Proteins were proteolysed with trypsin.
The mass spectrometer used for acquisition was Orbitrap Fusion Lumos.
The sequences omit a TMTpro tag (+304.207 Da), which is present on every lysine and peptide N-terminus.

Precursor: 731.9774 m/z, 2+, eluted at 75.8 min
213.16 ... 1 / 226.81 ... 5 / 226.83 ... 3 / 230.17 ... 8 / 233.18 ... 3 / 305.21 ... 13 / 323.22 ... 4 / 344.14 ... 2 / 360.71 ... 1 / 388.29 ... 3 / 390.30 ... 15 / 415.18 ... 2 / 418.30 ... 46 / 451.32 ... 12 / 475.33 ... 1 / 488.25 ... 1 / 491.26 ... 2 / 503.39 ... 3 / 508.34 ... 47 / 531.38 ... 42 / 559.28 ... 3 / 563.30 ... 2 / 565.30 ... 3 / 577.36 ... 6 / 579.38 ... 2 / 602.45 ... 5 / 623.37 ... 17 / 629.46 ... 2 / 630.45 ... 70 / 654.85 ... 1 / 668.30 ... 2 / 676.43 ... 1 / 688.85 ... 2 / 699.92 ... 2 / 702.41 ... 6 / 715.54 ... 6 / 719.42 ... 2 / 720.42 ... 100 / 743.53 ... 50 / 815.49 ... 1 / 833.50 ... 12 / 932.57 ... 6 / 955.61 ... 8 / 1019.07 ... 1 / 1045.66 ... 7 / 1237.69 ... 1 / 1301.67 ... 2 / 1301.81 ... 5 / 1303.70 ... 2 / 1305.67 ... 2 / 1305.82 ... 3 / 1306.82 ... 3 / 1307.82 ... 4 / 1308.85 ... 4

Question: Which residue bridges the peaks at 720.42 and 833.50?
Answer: The spacing comes out at 113.08. That corresponds to leucine or isoleucine (L/I), residue mass 113.08.

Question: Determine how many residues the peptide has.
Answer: The peptide has 8 residues.

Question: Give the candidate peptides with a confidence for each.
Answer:
- IIVIPN[+0.9840]GK - 0.99

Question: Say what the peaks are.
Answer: y1 451.32; y2 508.34; y3 623.37; y4 720.42; y4++ 360.71; y5 833.50; y6 932.57; y7 1045.66; b1 418.30; b2 531.38; b3 630.45; b4 743.53; b6 955.61; y4-H2O 702.41; a1 390.30; a2 503.39; a3 602.45; a4 715.54; internal IV 213.16; intact tag 305.21

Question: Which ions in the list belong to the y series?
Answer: y1, y2, y3, y4, y5, y6 and y7.

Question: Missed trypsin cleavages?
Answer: Count: 0.

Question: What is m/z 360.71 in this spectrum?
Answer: That's y4++ at m/z 360.71, in other words the last 4 residues (PNGK), charge 2+.

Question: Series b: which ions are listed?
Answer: b1, b2, b3, b4 and b6.